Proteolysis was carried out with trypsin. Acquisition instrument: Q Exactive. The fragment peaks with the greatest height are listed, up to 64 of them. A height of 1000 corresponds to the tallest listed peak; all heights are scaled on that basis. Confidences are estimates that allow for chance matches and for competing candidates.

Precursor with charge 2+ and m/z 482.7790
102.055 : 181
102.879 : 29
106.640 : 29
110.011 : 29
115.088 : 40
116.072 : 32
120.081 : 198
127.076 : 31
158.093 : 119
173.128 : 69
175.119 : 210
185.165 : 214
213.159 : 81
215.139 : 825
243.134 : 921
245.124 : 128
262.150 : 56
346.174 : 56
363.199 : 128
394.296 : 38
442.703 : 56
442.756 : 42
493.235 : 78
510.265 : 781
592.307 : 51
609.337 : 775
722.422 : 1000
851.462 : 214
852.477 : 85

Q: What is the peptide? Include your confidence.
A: LEIVFTSR (prob. 99%)

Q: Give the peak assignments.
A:
| m/z | ion |
|---|---|
| 175.119 | y1 |
| 262.150 | y2 |
| 363.199 | y3 |
| 510.265 | y4 |
| 609.337 | y5 |
| 722.422 | y6 |
| 851.462 | y7 |
| 243.134 | b2 |
| 158.093 | y1-NH3 |
| 245.124 | y2-NH3 |
| 346.174 | y3-NH3 |
| 493.235 | y4-NH3 |
| 592.307 | y5-NH3 |
| 215.139 | a2 |
| 185.165 | int. IV-CO |
| 213.159 | int. IV |
| 102.055 | imm. E |
| 120.081 | imm. F |

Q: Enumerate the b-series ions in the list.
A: b2.

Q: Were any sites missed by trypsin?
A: Missed cleavages: none.

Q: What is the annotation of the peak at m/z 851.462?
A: m/z 851.462 represents y7, namely the last 7 residues (EIVFTSR), charge 1+.